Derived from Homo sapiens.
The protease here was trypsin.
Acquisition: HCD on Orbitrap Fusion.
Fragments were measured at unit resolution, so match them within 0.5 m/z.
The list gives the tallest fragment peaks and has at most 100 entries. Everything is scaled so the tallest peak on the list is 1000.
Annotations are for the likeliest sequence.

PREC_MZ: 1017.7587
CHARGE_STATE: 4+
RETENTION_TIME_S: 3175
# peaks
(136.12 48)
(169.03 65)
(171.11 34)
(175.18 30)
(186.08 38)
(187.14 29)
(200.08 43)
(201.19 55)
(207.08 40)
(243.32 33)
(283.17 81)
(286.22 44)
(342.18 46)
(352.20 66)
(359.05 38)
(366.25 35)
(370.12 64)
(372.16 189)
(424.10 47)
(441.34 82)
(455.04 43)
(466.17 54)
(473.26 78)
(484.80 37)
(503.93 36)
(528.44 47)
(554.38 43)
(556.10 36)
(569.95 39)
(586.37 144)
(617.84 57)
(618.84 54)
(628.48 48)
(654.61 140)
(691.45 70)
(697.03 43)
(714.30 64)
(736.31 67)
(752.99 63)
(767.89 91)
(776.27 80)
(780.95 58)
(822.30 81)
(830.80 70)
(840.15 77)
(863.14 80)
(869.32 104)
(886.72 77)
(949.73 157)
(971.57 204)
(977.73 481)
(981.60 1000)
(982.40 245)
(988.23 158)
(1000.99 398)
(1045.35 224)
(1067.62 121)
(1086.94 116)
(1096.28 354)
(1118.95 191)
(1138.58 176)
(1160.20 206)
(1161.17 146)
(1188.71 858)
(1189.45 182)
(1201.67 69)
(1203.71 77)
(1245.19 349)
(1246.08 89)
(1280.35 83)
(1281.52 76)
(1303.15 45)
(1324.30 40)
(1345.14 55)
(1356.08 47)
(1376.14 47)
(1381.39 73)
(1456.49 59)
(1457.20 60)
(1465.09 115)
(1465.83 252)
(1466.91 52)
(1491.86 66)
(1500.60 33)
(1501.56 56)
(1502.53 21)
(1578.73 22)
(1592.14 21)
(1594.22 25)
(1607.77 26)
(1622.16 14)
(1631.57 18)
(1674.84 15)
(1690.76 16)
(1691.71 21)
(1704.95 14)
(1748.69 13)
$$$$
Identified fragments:
* 372.16 = y4+
* 243.32 = y5++ +I
* 822.30 = y8+ +AEH
* 981.60 = y18++
* 1096.28 = y20++ +TQ
* 1160.20 = y21++ +Q
* 1188.71 = y22++ +G
* 1245.19 = y23++ +L
* 1324.30 = y25++ +SA
* 1381.39 = y26++ +N
* 1465.09 = y28++ +PA
* 1000.99 = y29+++ +A
* 201.19 = b2+ +IS
* 473.26 = b5+ +NSA
* 441.34 = b9++
* 1067.62 = b11+ +SV
* 1138.58 = b12+ +A
* 1578.73 = b17+
* 1691.71 = b18+ +L
* 767.89 = y14++ or y21-H2O+++
* 971.57 = y28-H2O+++ or y28-NH3+++
* 136.12 = Y immonium
Suggested sequence: ISNSATYSGSVAPANSALGQTQPSDQDTLVQRAEHIPAGK with an M+1 precursor - highly likely
Mods: none
Theoretical neutral mass: 4065.9992 Da
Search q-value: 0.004
Protein: PDZ and LIM domain protein 5 (PDLIM5, Q96HC4)
Protein positions: 376-415
Taxon: Homo sapiens
Residues the ladder does not order: I1-S2, N3-A5, T6-G9, S10-V11, P13-A14, S16-A17, T21-Q22, P23-R32, A33-H35, P37-K40